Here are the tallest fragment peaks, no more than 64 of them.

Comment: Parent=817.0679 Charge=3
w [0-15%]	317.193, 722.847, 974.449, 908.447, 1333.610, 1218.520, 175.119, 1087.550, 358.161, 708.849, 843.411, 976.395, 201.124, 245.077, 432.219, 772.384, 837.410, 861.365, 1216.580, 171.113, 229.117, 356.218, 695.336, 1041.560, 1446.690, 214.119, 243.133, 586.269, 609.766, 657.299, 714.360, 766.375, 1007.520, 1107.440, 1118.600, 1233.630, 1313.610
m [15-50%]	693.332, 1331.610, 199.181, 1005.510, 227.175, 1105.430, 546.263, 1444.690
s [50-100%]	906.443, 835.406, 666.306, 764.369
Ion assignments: 175.119 y1, 317.193 y3, 432.219 y4, 546.263 y5, 693.332 y6, 764.369 y7, 835.406 y8, 906.443 y9, 1005.510 y10, 1118.600 y11, 1233.630 y12, 227.175 b2, 356.218 b3, 586.269 b5, 714.360 b6, 843.411 b7, 974.449 b8, 1216.580 b10, 1331.610 b11, 666.306 b11^2+, 1444.690 b12, 722.847 b12^2+, 772.384 b13^2+, 657.299 b11-18^2+, 199.181 a2, 171.113 int VA, 201.124 int DL-28, 214.119 int AAA, 229.117 int DL, 243.133 int LE, 245.077 int ED, 358.161 int LED
Possible peptides:
- LLEDDKEMLEDLVAAAFNDAAR (secure)
Mods: none | Calculated monoisotopic mass: 2448.1843 Da | Error: -1.0 ppm | Intensity explained: 85% | Cleavages seen: 17 of 21 | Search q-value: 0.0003 | Peptide ends: one end was not made by the enzyme | Residues whose order the peaks leave open: L9-E10

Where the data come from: The digest was prepared with trypsin. The mass spectrometer used for acquisition was Q Exactive.